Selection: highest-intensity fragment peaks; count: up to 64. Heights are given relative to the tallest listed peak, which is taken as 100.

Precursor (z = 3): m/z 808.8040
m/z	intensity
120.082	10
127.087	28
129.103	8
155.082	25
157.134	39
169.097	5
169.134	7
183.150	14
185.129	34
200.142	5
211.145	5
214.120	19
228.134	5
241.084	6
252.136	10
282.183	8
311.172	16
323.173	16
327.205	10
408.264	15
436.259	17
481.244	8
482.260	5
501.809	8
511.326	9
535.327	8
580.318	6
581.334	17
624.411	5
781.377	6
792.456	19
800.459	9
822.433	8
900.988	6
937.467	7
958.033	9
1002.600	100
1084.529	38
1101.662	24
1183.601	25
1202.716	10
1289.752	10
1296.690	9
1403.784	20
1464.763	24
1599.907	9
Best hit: AIVNIISNPVNSTVPIAAEVFKK
Assignment confidence: 0.45
Close rivals: AIVNLISNPVNSTVPIAAEVFKK, probability 0.45
The I/L forms fit the peaks equally well.
Measured neutral mass: 2423.390 Da
Fragment matches, assuming the first:
120.082	10	imm F
127.087	28	?
129.103	8	y1-H2O
155.082	25	?
157.134	39	a2
169.097	5	?
169.134	7	?
183.150	14	PI-CO internal
185.129	34	b2
200.142	5	?
211.145	5	PI internal
214.120	19	VN internal
228.134	5	NI internal
241.084	6	?
252.136	10	?
282.183	8	PIA internal
311.172	16	NPV internal
323.173	16	?
327.205	10	IVN internal
408.264	15	?
436.259	17	?
481.244	8	?
482.260	5	PIAAE internal
501.809	8	y9++
511.326	9	b5
535.327	8	?
580.318	6	?
581.334	17	PIAAEV internal
624.411	5	b6
781.377	6	?
792.456	19	y7
800.459	9	y15++
822.433	8	?
900.988	6	y17++
937.467	7	?
958.033	9	?
1002.600	100	y9
1084.529	38	?
1101.662	24	y10
1183.601	25	?
1202.716	10	y11
1289.752	10	y12
1296.690	9	?
1403.784	20	y13
1464.763	24	?
1599.907	9	y15

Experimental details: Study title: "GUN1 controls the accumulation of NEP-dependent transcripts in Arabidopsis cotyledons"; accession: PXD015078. Sample origin: Arabidopsis thaliana. Conditions of this sample: strain: Col-0; genotype: wild type; material: seedlings (cotyledons); treatment: none (no lincomycin); time: 6 days after sowing; extract: soluble protein fraction. Enzymatic digestion was performed using trypsin. The mass spectrometer used for acquisition was Q Exactive.